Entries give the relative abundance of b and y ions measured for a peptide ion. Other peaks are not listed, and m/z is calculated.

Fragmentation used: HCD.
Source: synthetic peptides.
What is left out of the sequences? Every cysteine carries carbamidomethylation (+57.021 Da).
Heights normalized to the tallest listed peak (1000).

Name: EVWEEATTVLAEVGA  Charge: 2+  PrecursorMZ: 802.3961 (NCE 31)
(147.076,486) "y2"
(229.118,643) "b2"
(246.145,1000) "y3"
(375.187,114) "y4"
(415.198,229) "b3"
(446.225,100) "y5"
(544.240,243) "b4"
(559.309,171) "y6"
(673.283,286) "b5"
(845.368,286) "b7"
(946.415,171) "b8"
(1045.484,257) "b9"
(1158.568,243) "b10"

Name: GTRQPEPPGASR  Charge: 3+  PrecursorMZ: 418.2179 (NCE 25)
(159.076,20) "b2"
(222.122,20) "b4^2"
(244.135,130) "y5^2"
(270.648,160) "b5^2"
(292.661,1000) "y6^2"
(315.178,40) "b3"
(333.188,10) "y3"
(335.169,290) "b6^2"
(383.696,180) "b7^2"
(390.210,110) "y4"
(432.222,20) "b8^2"
(443.236,210) "b4"
(487.262,670) "y5"
(540.289,30) "b5"
(547.789,20) "y10^2"
(584.315,820) "y6"
(669.331,530) "b6"
(766.384,10) "b7"

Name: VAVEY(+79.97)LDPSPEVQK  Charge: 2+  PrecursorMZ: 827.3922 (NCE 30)
(147.113,50) "y1"
(171.113,260) "b2"
(270.181,90) "b3"
(275.171,90) "y2"
(374.240,80) "y3"
(399.224,70) "b4"
(600.335,330) "y5"
(642.253,90) "b5"
(687.367,60) "y6"
(742.339,20) "y12^2"
(755.338,40) "b6"
(784.420,1000) "y7"
(870.365,70) "b7"
(899.447,260) "y8"
(1012.531,180) "y9"
(1255.561,110) "y10"
(1384.603,60) "y11"
(1483.672,10) "y12"

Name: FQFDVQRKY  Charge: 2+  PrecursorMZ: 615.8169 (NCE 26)
(182.081,30) "y1"
(276.134,690) "b2"
(310.176,40) "y2"
(347.206,20) "y5^2"
(423.203,60) "b3"
(466.277,70) "y3"
(478.253,230) "y7^2"
(525.280,90) "b8^2"
(538.230,70) "b4"
(542.283,200) "y8^2"
(594.336,140) "y4"
(637.298,20) "b5"
(693.404,210) "y5"
(808.431,280) "y6"
(921.458,50) "b7"
(955.500,1000) "y7"
(1049.553,10) "b8"
(1083.558,30) "y8"

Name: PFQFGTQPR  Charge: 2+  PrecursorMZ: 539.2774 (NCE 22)
(245.128,570) "b2"
(272.172,180) "y2"
(373.187,560) "b3"
(400.230,60) "y3"
(417.217,150) "y7^2"
(490.751,160) "y8^2"
(501.278,70) "y4"
(520.255,180) "b4"
(558.299,470) "y5"
(577.277,40) "b5"
(678.325,20) "b6"
(705.368,810) "y6"
(806.383,80) "b7"
(833.426,1000) "y7"
(980.495,250) "y8"

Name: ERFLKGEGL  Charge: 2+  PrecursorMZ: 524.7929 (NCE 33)
(132.102,270) "y1"
(189.123,750) "y2"
(286.151,210) "b2"
(318.166,40) "y3"
(337.703,20) "b5^2"
(366.214,230) "b6^2"
(375.187,90) "y4"
(430.735,800) "b7^2"
(433.219,190) "b3"
(459.246,460) "b8^2"
(460.272,560) "y8^2"
(503.282,330) "y5"
(546.303,820) "b4"
(616.366,70) "y6"
(674.398,1000) "b5"
(731.420,300) "b6"
(763.435,110) "y7"
(860.462,240) "b7"
(917.484,80) "b8"

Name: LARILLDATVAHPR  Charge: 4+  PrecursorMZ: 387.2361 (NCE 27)
(171.118,20) "b3^2"
(175.119,100) "y1"
(185.128,40) "b2"
(205.119,90) "y3^2"
(227.660,70) "b4^2"
(240.638,130) "y4^2"
(272.172,490) "y2"
(284.202,130) "b5^2"
(290.172,180) "y5^2"
(327.182,30) "y9^3"
(340.696,360) "y6^2"
(341.230,180) "b3"
(376.214,300) "y7^2"
(398.258,40) "b7^2"
(409.231,440) "y3"
(433.728,530) "y8^2"
(454.314,400) "b4"
(454.605,60) "y12^3"
(478.284,400) "y13^3"
(480.268,1000) "y4"
(490.270,160) "y9^2"
(567.398,810) "b5"
(579.336,410) "y5"
(680.384,200) "y6"
(680.482,30) "b6"
(751.421,60) "y7"
(795.509,40) "b7"
(866.448,50) "y8"

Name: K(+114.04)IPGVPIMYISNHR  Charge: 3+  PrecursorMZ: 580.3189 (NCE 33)
(175.119,150) "y1"
(257.130,20) "y4^2"
(312.178,70) "y2"
(313.672,30) "y5^2"
(353.716,130) "b6^2"
(356.229,240) "b2"
(395.204,50) "y6^2"
(410.258,20) "b7^2"
(426.221,80) "y3"
(453.282,20) "b3"
(460.724,90) "y7^2"
(510.303,60) "b4"
(513.253,640) "y4"
(517.266,60) "y8^2"
(565.792,840) "y9^2"
(609.372,700) "b5"
(615.327,60) "y10^2"
(626.337,590) "y5"
(643.837,30) "y11^2"
(692.364,470) "y12^2"
(706.425,50) "b6"
(789.400,930) "y6"
(819.509,220) "b7"
(920.441,1000) "y7"
(950.549,90) "b8"
(1033.525,210) "y8"
(1130.578,940) "y9"
(1286.667,50) "y11"